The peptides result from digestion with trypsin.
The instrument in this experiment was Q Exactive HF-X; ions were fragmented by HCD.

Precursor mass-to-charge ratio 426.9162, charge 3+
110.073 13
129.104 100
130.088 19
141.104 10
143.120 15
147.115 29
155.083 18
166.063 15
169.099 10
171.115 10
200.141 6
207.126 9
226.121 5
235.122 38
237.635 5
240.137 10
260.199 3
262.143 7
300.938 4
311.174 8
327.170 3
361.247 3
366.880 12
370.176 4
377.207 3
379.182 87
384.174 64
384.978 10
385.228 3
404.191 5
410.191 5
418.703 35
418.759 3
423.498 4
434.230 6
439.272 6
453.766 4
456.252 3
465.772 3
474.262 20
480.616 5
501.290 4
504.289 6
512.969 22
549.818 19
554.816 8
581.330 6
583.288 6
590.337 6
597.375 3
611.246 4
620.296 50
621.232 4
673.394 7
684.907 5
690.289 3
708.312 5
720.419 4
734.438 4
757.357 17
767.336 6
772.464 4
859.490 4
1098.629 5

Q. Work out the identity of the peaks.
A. 147.115 (y1), 260.199 (y2), 361.247 (y3), 597.375 (y5), 734.438 (y6), 453.766 (y8++), 504.289 (y9++), 554.816 (y10++), 590.337 (y11++), 171.115 (b2), 474.262 (b5), 129.104 (y1-H2O), 130.088 (y1-NH3), 581.330 (y11-H2O++), 456.252 (b5-H2O), 143.120 (a2), 110.073 (imm H)

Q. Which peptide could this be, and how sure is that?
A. VATTTAHHVTIK
Estimated confidence: very strong